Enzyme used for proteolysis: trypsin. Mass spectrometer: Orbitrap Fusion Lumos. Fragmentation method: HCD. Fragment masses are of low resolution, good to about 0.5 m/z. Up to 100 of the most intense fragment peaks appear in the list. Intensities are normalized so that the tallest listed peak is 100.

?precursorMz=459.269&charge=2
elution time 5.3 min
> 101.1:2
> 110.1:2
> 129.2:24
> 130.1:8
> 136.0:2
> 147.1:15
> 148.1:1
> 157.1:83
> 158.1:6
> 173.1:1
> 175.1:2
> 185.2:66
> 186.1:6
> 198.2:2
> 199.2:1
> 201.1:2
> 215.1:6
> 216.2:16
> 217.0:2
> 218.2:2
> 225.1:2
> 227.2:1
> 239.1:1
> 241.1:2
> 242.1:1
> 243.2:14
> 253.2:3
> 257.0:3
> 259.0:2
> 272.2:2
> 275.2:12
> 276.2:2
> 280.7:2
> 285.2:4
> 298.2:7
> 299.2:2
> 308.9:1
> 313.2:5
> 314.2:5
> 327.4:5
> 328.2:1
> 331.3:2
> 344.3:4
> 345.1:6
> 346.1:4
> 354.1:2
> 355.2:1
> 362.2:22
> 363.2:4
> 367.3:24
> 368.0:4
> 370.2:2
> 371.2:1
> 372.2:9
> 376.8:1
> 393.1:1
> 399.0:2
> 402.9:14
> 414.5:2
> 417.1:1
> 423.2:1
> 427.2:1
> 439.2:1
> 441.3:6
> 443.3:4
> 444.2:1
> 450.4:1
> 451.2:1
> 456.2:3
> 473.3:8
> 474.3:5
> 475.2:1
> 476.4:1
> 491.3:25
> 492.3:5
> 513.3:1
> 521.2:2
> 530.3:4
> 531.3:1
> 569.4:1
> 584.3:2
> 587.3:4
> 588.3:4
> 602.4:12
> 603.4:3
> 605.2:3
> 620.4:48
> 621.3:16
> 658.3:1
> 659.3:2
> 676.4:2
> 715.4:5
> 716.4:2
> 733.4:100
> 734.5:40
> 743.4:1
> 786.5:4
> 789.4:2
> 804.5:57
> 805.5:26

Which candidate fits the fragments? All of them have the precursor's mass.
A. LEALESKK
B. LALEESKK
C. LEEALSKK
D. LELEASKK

B - LALEESKK. The matched b and y ions number 9 for A, 12 for B, 9 for C and 7 for D.

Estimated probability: 99%
Peak identities:
  147.1 y_1
  275.2 y_2
  362.2 y_3
  491.3 y_4
  620.4 y_5
  733.4 y_6
  367.3 y_6++
  804.5 y_7
  402.9 y_7++
  185.2 b_2
  298.2 b_3
  129.2 y_1-H2O
  344.3 y_3-H2O
  473.3 y_4-H2O
  602.4 y_5-H2O
  715.4 y_6-H2O
  786.5 y_7-H2O
  157.1 a_2
  363.2 y_3 isotope
  492.3 y_4 isotope
  621.3 y_5 isotope
  734.5 y_6 isotope
  805.5 y_7 isotope